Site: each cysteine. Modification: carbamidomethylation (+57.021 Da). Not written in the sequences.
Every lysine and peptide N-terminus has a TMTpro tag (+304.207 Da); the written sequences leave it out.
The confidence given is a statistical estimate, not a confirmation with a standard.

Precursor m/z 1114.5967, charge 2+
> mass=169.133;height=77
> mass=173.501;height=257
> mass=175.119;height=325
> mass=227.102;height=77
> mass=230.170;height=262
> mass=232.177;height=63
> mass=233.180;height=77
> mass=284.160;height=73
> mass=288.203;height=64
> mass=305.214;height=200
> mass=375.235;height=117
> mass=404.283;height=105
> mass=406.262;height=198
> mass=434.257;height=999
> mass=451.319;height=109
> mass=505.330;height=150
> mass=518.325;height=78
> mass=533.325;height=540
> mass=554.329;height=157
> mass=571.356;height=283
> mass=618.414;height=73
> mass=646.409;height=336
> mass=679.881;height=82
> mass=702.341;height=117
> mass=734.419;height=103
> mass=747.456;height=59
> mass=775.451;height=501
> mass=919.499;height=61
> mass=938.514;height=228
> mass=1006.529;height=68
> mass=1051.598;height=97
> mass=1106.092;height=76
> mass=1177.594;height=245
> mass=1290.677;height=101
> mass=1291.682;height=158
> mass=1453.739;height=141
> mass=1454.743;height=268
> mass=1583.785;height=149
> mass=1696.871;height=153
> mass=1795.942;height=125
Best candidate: EVLEYLGNSANYPVSIR
Confidence: confident
Mods: only the fixed ones
Formula: C94[13C]7H159N23[15N]2O31
Matched intensity: 73%
Backbone bonds with an ion: 13 of 16
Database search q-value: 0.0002
Explained peaks:
| m/z | ion |
|---|---|
| 434.257 | b1 |
| 533.325 | b2 |
| 775.451 | b4 |
| 646.409 | b3 |
| 175.119 | y1 |
| 571.356 | y5 |
| 1177.594 | y11 |
| 938.514 | b5 |
| 305.214 | tag ion |
| 406.262 | a1 |
| 1291.682 | b9-18 |
| 554.329 | y5-17 |
| 505.330 | a2 |
| 1453.739 | y13 |
| 375.235 | y3 |
| 734.419 | y6 |
| 1290.677 | y12 |
| 1051.598 | b6 |
| 1106.092 | parent-17(2+) |
| 618.414 | a3 |
| 284.160 | PVS internal |
| 1006.529 | y9 |
| 288.203 | y2 |
| 919.499 | y8 |
| 747.456 | a4 |

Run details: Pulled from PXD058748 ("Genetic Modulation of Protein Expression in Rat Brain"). The sample under study is from Rattus norvegicus. Enzyme used for proteolysis: trypsin. Fragmentation by HCD; spectra measured on Orbitrap Fusion.